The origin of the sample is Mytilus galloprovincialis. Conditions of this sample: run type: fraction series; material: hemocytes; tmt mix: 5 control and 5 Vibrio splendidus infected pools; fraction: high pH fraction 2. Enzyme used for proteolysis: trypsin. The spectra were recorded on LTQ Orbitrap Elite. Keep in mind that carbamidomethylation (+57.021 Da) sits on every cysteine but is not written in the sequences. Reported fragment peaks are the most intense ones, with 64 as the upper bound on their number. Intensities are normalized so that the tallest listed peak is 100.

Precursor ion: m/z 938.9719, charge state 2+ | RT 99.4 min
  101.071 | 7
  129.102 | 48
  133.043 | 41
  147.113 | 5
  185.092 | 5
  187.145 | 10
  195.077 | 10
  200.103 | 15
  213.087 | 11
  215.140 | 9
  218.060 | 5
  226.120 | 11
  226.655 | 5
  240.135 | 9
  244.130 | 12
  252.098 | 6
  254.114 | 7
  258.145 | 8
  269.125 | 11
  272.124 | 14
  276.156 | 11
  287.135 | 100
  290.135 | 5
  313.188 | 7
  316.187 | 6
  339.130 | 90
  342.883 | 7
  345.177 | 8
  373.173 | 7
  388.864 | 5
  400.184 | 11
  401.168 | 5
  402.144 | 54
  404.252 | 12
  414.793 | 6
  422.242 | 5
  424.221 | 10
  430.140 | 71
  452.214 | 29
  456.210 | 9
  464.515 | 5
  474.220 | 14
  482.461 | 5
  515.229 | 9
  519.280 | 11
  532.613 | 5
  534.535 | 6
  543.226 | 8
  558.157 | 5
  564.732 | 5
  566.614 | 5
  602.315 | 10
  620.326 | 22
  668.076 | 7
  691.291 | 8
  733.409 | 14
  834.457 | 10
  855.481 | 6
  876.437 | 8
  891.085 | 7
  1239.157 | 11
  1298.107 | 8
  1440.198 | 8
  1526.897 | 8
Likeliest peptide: (-17.03)-QTGCLLAQSTTITDKEK
Probability correct: 0.99
Next best: none
Modifications: cyclisation to pyroglutamate on the N-terminus | Formula: C78H133N21O30S | Calculated mass: 1875.9248 Da | Mass error: +2.4 ppm | Matched intensity: 60% | Bonds covered: 10 of 16 | Neutral mass: 1875.929 Da
Fragment assignments: 101.071 [immonium Q]; 129.102 [y1-H2O]; 133.043 [immonium C(cam)]; 147.113 [y1]; 185.092 [a2]; 195.077 [b2-H2O]; 213.087 [b2]; 252.098 [b3-H2O]; 258.145 [y2-H2O]; 269.125 [AQS-H2O internal]; 272.124 [STT-H2O internal]; 276.156 [y2]; 287.135 [AQS internal]; 290.135 [STT internal]; 313.188 [LAQ internal]; 316.187 [TTI internal]; 345.177 [TDK internal]; 373.173 [DKE internal]; 402.144 [a4]; 404.252 [y3]; 430.140 [b4]; 474.220 [TDKE internal]; 515.229 [a5]; 519.280 [y4]; 543.226 [b5]; 602.315 [y5-H2O]; 620.326 [y5]; 733.409 [y6]; 834.457 [y7]